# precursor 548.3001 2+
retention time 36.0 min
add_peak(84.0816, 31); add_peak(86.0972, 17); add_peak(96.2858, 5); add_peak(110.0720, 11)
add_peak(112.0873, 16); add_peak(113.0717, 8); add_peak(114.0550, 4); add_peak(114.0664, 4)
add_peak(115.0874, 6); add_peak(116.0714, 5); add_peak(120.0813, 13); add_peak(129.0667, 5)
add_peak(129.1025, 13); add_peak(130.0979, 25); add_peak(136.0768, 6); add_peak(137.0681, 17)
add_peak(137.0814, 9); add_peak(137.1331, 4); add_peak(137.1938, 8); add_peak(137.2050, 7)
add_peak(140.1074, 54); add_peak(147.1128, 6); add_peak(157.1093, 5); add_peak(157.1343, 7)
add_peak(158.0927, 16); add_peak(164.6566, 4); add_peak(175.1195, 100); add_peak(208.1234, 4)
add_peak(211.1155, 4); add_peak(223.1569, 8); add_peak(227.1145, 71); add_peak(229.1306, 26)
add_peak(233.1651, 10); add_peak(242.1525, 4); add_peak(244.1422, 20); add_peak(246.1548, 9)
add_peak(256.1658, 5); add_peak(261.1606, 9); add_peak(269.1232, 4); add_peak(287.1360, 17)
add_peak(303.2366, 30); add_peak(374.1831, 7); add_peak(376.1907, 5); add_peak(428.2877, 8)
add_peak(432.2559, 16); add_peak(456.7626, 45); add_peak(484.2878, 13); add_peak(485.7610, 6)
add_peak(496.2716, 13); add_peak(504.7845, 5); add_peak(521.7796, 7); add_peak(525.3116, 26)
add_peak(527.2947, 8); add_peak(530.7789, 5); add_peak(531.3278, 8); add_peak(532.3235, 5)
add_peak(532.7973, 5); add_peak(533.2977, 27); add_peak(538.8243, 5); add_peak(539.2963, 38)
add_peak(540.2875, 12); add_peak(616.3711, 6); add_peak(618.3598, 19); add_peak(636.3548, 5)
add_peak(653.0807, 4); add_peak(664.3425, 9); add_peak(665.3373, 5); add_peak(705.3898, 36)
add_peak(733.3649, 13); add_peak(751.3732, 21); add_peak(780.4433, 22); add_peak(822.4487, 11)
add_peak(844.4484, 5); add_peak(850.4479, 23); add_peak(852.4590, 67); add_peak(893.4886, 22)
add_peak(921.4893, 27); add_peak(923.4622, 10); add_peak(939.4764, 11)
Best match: SRFSSVSVAR (confident, 99%)
Precursor mass error: +2.2 ppm
Intensity explained: 51%
Bonds covered: 9 of 9
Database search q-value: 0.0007
From protein: Keratin, type II cytoskeletal 75 (KRT75, O95678)
Observed mass: 1094.586 Da
Order not fixed by the main ion series: none
What each peak is:
112.0873 Imm-R-NH3
120.0813 Imm-F
157.1093 y1-H2O
158.0927 y1-NH3
175.1195 y1
227.1145 b2-NH3
229.1306 y2-NH3
244.1422 b2
246.1548 y2
374.1831 b3-NH3
376.1907 b7²⁺
432.2559 y4
496.2716 y9-NH3²⁺
504.7845 y9²⁺
531.3278 y5
539.2963 p-H2O²⁺
618.3598 y6
664.3425 b6
705.3898 y7
733.3649 b7-H2O
751.3732 b7
822.4487 a8
850.4479 b8
852.4590 y8
893.4886 a9
921.4893 b9

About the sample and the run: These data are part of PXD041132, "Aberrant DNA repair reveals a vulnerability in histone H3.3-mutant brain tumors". The sample was sourced from Homo sapiens. The enzyme used for digestion was trypsin. For these measurements the instrument was Q Exactive HF and fragmentation was done by HCD.